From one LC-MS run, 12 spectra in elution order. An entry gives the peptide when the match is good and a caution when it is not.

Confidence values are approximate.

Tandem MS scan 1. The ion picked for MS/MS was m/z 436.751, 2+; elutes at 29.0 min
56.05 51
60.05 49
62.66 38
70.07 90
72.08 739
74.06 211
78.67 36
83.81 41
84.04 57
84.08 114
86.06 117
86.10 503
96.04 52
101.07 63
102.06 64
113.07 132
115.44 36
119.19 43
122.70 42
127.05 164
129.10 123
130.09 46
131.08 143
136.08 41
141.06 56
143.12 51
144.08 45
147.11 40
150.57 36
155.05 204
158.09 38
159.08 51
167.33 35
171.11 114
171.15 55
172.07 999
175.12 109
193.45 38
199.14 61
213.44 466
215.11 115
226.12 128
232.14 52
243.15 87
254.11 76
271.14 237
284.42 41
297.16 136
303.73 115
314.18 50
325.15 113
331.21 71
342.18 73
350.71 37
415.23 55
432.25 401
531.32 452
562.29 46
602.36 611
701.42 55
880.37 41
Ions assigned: b2 = 172.07, imm(V) = 72.08, y6 = 602.36, y5 = 531.32, y4 = 432.25, b3 = 271.14, imm(T) = 74.06, b2-NH3 = 155.05, y2-NH3 = 215.11, internal VA = 171.11, b4-NH3 = 325.15, y1 = 175.12, a3 = 243.15, b3-NH3 = 254.11, b4 = 342.18, y3 = 331.21, y4-NH3 = 415.23, y2 = 232.14, internal VA-CO = 143.12, y3-NH3 = 314.18, a2 = 144.08, y1-NH3 = 158.09
Peptide: GNVAVTVGR (prob. 0.99)
Modifications: none
Chemical formula: C36H65N13O12
Matched intensity: 58%

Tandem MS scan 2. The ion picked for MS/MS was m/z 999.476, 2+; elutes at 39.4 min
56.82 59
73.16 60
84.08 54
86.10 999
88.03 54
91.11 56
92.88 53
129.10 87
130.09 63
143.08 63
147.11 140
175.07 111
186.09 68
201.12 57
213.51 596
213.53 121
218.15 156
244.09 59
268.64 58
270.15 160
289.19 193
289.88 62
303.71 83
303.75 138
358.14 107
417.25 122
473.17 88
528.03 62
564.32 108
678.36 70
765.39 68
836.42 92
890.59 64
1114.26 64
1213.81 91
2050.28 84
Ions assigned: imm(L/I) = 86.10, y3 = 289.19, b3-H2O = 270.15, y2 = 218.15, y1 = 147.11, y4 = 417.25, b2 = 175.07, y5 = 564.32, internal N(+0.98)GGQ = 358.14, y8 = 836.42, y1-H2O = 129.10, y6 = 678.36, internal GQ = 186.09, y7 = 765.39, internal AA = 143.08, y1-NH3 = 130.09, internal QD = 244.09, y2-NH3 = 201.12, imm(K-NH3) = 84.08
Peptide: SSIN(+0.98)GGQDTTTVASNFQAAK (prob. 0.85)
Modifications: deamidation on N4
Chemical formula: C82H132N24O34
Matched intensity: 61%

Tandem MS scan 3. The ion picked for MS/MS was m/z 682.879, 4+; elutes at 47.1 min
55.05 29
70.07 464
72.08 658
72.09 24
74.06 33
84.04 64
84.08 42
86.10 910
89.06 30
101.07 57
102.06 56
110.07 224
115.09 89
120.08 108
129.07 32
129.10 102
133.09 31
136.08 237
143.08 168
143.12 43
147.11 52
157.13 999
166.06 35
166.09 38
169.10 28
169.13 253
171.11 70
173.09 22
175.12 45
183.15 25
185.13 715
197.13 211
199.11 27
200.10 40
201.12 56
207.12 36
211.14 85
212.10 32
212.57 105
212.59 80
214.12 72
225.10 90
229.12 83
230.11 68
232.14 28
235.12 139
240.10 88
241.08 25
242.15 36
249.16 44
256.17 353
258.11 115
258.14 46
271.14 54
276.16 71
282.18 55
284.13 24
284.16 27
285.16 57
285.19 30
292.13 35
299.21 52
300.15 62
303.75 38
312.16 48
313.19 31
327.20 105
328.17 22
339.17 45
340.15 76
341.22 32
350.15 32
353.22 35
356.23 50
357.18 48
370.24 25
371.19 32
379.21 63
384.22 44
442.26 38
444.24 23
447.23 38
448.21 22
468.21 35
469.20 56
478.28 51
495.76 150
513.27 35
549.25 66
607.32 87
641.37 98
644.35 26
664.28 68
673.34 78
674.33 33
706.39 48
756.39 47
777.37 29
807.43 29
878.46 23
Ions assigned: none made
Peptide: unassigned

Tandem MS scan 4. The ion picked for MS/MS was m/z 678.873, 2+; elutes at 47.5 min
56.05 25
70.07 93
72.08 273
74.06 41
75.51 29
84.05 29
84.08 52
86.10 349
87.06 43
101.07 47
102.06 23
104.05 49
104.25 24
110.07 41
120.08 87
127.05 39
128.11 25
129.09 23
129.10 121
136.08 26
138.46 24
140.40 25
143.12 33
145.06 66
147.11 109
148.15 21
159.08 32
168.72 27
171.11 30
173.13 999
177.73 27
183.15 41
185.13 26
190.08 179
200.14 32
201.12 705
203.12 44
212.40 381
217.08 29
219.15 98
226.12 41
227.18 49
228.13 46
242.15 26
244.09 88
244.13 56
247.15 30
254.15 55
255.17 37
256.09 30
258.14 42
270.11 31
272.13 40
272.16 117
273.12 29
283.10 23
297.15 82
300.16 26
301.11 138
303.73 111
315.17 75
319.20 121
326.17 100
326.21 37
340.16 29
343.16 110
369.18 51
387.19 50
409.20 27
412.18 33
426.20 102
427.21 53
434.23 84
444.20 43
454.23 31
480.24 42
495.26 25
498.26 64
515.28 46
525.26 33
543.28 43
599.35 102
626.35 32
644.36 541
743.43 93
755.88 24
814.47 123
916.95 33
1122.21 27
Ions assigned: a2 = 173.13, b2 = 201.12, y6 = 644.36, imm(L/I) = 86.10, imm(V) = 72.08, y8 = 814.47, y3 = 319.20, y1-H2O = 129.10, b3 = 272.16, internal ADGV = 343.16, y1 = 147.11, b5-H2O = 426.20, internal PID = 326.17, imm(P) = 70.07, y7 = 743.43, internal ADG = 244.09, y4 = 434.23, internal PIDTA = 498.26, b3-H2O = 254.15, imm(K-NH3) = 84.08, b4-H2O = 369.18, b4 = 387.19, internal GVA = 228.13, a6 = 515.28, b6 = 543.28, b5 = 444.20, imm(T) = 74.06, internal DGV = 272.13, internal VA-CO = 143.12, b6-H2O = 525.26, y6-H2O = 626.35, y2-H2O = 200.14, internal VA = 171.11, internal DT = 217.08, internal LA = 185.13, internal LAD = 300.16
Peptide: SLADGVAVPIDTAK (prob. 0.99)
Modifications: none
Chemical formula: C59H101N15O21
Matched intensity: 64%

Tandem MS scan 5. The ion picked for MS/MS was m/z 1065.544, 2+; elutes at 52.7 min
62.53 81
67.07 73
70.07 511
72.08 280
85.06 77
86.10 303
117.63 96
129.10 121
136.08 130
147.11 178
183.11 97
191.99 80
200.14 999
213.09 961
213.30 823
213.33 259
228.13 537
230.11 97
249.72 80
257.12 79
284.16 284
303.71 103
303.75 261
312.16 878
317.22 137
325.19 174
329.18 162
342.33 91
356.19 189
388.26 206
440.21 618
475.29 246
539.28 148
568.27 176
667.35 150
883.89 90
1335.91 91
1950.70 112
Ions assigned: a2 = 200.14, internal PD = 213.09, internal PDV = 312.16, b4 = 440.21, b2 = 228.13, imm(P) = 70.07, imm(L/I) = 86.10, imm(V) = 72.08, y5 = 475.29, y4 = 388.26, internal VQGA = 356.19, y1 = 147.11, internal PDVQGA = 568.27, b3 = 325.19, internal SAGL = 329.18, b6 = 667.35, b5 = 539.28, y3 = 317.22, imm(Y) = 136.08, y1-H2O = 129.10, internal QGA = 257.12
Peptide: NLPDVQGAVIN(+0.98)GNYAQSAGLK (prob. 0.65); NLPDVQGAVINGN(+0.98)YAQSAGLK (prob. 0.20)

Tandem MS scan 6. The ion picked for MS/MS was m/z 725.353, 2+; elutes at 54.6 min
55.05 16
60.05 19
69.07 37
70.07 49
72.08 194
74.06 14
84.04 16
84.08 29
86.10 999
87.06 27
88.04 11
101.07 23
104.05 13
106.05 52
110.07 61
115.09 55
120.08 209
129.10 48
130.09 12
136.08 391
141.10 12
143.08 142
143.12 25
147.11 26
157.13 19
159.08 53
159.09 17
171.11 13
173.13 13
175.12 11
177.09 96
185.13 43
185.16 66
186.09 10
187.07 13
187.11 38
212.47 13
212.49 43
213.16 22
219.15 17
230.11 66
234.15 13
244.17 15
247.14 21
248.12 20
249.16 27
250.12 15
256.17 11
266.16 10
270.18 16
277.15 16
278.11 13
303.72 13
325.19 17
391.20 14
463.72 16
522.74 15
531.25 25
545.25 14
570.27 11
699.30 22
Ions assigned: imm(L/I) = 86.10, imm(Y) = 136.08, imm(F) = 120.08, internal AA = 143.08, y2 = 177.09, y3-H2O = 230.11, imm(H) = 110.07, internal AA-CO = 115.09, y2-H2O = 159.08, y1 = 106.05, internal IA = 185.13, internal YI-CO = 249.16, imm(N) = 87.06, internal GL-CO = 143.12, b6 = 699.30, y3 = 248.12, imm(S) = 60.05, internal IA-CO = 157.13, b8^2 = 463.72, imm(E-H2O) = 84.04, internal YI = 277.15, internal NY-CO = 250.12, b9^2 = 545.25, internal INY = 391.20, internal NY = 278.11, internal GL = 171.11, internal IAA = 256.17, b5 = 570.27, y1-H2O = 88.04
Peptide: FGLDHEINYIAAS (prob. 0.70)

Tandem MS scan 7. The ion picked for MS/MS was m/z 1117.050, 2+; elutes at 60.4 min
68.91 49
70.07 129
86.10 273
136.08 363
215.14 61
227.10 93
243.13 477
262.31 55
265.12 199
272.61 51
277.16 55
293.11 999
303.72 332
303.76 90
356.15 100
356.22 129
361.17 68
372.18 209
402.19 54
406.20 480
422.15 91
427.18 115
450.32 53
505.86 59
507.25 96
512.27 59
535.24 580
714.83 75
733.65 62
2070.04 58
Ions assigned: b2 = 293.11, b4 = 535.24, internal EL = 243.13, imm(Y) = 136.08, imm(L/I) = 86.10, internal EEL = 372.18, a2 = 265.12, b3 = 422.15, internal EL-CO = 215.14
Peptide: YEELQQTAGRHGDDLRNTK selected as M+2 (prob. 0.50)

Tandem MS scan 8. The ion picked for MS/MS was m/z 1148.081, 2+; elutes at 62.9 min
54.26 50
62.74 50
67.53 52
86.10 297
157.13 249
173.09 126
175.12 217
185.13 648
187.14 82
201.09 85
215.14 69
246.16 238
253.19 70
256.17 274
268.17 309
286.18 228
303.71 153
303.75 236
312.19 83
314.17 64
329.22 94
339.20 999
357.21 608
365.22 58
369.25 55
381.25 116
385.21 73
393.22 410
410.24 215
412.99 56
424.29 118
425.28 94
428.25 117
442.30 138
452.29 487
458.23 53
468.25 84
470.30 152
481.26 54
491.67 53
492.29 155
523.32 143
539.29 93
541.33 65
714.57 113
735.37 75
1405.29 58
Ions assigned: b4-H2O = 339.20, b2 = 185.13, b4 = 357.21, b5-H2O = 452.29, y3 = 393.22, internal LAT-H2O = 268.17, imm(L/I) = 86.10, b3 = 256.17, a2 = 157.13, y2 = 246.16, internal LAT = 286.18, y1 = 175.12, y4 = 492.29, b5 = 470.30, b6-H2O = 523.32, a5 = 442.30, internal AT = 173.09, a4 = 329.22, internal AE = 201.09, internal TI-CO = 187.14, y6 = 735.37, internal TI = 215.14, b6 = 541.33, internal IAE = 314.17
Peptide: ALATIAESDAITSLSDNEVFAR selected as M+1 (prob. 0.90)
Modifications: none
Chemical formula: C98H160N26O37
Matched intensity: 75%

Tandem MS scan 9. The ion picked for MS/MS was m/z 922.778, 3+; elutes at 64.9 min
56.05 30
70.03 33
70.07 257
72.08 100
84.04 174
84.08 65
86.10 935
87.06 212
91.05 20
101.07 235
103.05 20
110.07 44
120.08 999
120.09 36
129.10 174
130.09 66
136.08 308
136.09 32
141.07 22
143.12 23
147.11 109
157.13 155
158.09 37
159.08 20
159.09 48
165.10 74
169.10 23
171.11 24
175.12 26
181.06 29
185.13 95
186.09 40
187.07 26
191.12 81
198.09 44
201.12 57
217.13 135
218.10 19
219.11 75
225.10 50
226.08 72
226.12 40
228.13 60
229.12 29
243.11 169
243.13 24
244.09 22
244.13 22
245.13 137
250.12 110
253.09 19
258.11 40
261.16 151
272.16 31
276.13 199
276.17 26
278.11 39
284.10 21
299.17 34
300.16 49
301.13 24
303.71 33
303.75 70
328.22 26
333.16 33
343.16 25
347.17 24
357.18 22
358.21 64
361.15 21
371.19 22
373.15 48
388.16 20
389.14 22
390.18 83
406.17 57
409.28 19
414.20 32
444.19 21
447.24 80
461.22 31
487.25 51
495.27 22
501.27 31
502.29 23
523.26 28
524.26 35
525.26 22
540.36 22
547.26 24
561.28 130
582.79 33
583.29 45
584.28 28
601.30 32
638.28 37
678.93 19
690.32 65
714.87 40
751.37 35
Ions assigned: imm(F) = 120.08, imm(L/I) = 86.10, imm(Y) = 136.08, imm(P) = 70.07, imm(Q) = 101.07, imm(N) = 87.06, internal FQ = 276.13, y1-H2O = 129.10, imm(E-H2O) = 84.04, internal QN = 243.11, a2 = 157.13, y2 = 261.16, internal PF = 245.13, internal PF-CO = 217.13, y4 = 561.28, internal NY-CO = 250.12, y1 = 147.11, b2 = 185.13, internal FQN = 390.18, internal AF-CO = 191.12, y3 = 447.24, internal AF = 219.11, internal EN-H2O = 226.08, y1-NH3 = 130.09, imm(K-NH3) = 84.08, y5 = 690.32, internal PFL = 358.21, internal LN = 228.13, internal QNY = 406.17, internal LS = 201.12, internal PFLE = 487.25, internal HD-CO = 225.10, imm(W) = 159.09, b11^2 M+1 = 583.29, imm(H) = 110.07, internal NA = 186.09, internal NY = 278.11, b6 = 638.28, internal NA-CO = 158.09, b7 = 751.37, y8^2 = 524.26, internal LNA = 299.17, b11^2 = 582.79, internal NAF = 333.16, internal PFLEN = 601.30, internal DLNA = 414.20, b3 = 272.16, internal NAFQ = 461.22, internal DI = 229.12, b5 = 523.26, internal DLN = 343.16, b10^2 = 547.26, internal NW = 301.13, internal AFQ = 347.17, internal LE = 243.13, y2-NH3 = 244.13, a5 = 495.27, internal EN = 244.09, internal LEN = 357.18, internal HD = 253.09
Peptide: ALSNHDIDLNAFQNYPFLENWNK selected as M+3 (prob. 0.75); ALSNHDIDLNAFQN(+0.98)YPFLENWNK selected as M+2 (prob. 0.15); ALSNHDIDLNAFQ(+0.98)NYPFLENWNK selected as M+2 (prob. 0.05)

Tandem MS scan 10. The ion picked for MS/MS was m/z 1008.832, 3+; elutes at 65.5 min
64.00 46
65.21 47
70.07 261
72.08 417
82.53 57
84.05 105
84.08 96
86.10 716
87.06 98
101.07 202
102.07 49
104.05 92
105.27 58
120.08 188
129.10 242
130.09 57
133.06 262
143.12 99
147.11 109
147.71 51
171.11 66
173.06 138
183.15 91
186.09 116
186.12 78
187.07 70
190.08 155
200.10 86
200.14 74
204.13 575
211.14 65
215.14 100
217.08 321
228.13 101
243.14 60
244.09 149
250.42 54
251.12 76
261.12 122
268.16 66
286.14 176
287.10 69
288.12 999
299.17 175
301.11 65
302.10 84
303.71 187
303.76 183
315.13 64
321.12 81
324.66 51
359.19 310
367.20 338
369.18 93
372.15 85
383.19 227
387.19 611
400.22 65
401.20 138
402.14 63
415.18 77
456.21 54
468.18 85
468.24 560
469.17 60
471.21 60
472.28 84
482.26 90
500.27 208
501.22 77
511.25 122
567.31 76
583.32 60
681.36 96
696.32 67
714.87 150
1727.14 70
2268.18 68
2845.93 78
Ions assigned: b3 = 288.12, imm(L/I) = 86.10, b4 = 387.19, y2 = 204.13, y4 = 468.24, imm(V) = 72.08, y3 = 367.20, b2 = 217.08, a4 = 359.19, imm(P) = 70.07, y1-H2O = 129.10, internal PLGD = 383.19, b5 = 500.27, imm(Q) = 101.07, imm(F) = 120.08, internal DAV = 286.14, internal ANL = 299.17, internal DQ = 244.09, internal GD = 173.06, internal PLGDQ = 511.25, internal AN = 186.09, y1 = 147.11, imm(Q-NH3) = 84.05, internal NL = 228.13, internal LT = 215.14, internal AV-CO = 143.12, imm(N) = 87.06, imm(K-NH3) = 84.08, y6 = 681.36, b4-H2O = 369.18, imm(M) = 104.05, internal LP-CO = 183.15, b5-H2O = 482.26, internal QA = 200.10, internal GDQA = 372.15, a5 = 472.28, y2-H2O = 186.12, y5 = 567.31, internal NL-CO = 200.14, internal DA = 187.07, internal GDN = 287.10, internal AV = 171.11, internal PLG = 268.16, internal GDQ = 301.11, internal LP = 211.14, internal DQA = 315.13, y1-NH3 = 130.09
Peptide: TDAVLTGDNLPLGDQANLAFMNANVTYGK selected as M+1 (prob. 0.85)
Modifications: none
Chemical formula: C131H207N35O45S
Matched intensity: 77%

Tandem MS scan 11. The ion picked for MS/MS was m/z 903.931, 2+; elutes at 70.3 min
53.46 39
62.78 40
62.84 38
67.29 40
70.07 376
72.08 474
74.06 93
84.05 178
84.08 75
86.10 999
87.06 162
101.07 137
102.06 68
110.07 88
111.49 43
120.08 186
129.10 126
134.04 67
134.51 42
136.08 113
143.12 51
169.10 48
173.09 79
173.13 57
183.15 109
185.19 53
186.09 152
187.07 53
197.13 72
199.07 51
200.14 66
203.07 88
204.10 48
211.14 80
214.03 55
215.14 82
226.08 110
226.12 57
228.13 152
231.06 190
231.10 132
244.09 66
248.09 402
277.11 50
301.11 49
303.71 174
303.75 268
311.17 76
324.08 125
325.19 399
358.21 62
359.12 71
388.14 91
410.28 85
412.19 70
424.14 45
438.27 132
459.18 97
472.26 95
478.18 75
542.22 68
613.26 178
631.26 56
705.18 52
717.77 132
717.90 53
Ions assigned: imm(L/I) = 86.10, y2 = 248.09, internal PLN = 325.19, imm(P) = 70.07, y2-NH3 = 231.06, imm(F) = 120.08, imm(E-H2O) = 84.05, b7-H2O = 613.26, imm(N) = 87.06, imm(Q) = 101.07, internal PLNL = 438.27, b5 = 459.18, internal FPLN = 472.26, imm(T) = 74.06, b4 = 388.14, b2 = 203.07, y4 = 478.18, y3-H2O = 359.12, imm(E) = 102.06, b6-H2O = 542.22, y1 = 134.04, internal IFP = 358.21, b7 = 631.26, internal DGQ = 301.11
Peptide: SDGQATAIFPLNLTEND selected as M+1 (prob. 0.75)

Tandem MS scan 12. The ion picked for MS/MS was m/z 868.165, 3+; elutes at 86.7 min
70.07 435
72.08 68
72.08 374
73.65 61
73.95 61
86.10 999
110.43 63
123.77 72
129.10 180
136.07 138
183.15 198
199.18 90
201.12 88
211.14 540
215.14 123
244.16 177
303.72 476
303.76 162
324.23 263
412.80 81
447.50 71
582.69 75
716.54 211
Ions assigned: imm(L/I) = 86.10, b2 = 211.14, imm(P) = 70.07, imm(V) = 72.08, b3 = 324.23, a2 = 183.15, y1-H2O = 129.10, y2 = 244.16, internal IT = 215.14, internal TV = 201.12
Peptide: LPIITVLDELTVEDLTHILTQPK selected as M+1 (prob. 0.60)

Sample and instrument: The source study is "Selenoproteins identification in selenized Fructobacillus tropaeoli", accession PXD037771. The sample was taken from Fructobacillus tropaeoli. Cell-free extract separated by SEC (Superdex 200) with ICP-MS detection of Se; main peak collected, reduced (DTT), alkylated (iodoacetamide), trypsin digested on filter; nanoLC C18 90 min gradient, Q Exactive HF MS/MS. Experimental condition: strain: CRL 2034; material: cell-free extract; medium: MRSf; time: 24 h growth; extract: size-exclusion chromatography selenium peak fraction, trypsin digest. Enzymatic digestion was performed using trypsin. The mass spectrometer used was Q Exactive HF, with HCD as the fragmentation method.